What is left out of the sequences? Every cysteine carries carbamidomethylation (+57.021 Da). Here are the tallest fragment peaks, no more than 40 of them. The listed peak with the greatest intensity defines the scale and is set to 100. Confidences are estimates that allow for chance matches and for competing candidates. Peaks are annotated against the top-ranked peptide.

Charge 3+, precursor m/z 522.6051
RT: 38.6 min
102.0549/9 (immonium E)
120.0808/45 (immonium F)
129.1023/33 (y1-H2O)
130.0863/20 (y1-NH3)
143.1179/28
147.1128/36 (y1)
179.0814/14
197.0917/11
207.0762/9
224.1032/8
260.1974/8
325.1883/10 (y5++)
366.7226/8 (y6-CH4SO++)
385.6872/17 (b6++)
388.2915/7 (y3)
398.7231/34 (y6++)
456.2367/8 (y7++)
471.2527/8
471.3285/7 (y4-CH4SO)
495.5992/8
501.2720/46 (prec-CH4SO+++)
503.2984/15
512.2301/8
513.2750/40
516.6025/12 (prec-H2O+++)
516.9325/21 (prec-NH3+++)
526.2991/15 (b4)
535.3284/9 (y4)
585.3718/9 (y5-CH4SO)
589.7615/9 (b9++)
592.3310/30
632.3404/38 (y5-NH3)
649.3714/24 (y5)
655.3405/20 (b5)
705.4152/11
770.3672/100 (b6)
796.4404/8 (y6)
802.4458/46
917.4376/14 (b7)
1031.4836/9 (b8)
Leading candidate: (+26.02)-ERITEDFNM(+15.99)LKK
How sure: 0.65
Neutral mass: 1564.793 Da

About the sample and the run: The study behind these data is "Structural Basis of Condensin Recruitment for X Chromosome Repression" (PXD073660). Origin (species): Caenorhabditis elegans. Experimental condition: treatment: BS3 cross-linking; dose: 0.5 mM BS3; extract: in-gel trypsin digest of cross-linked bands. For digestion, trypsin was used. Recorded on Orbitrap Ascend.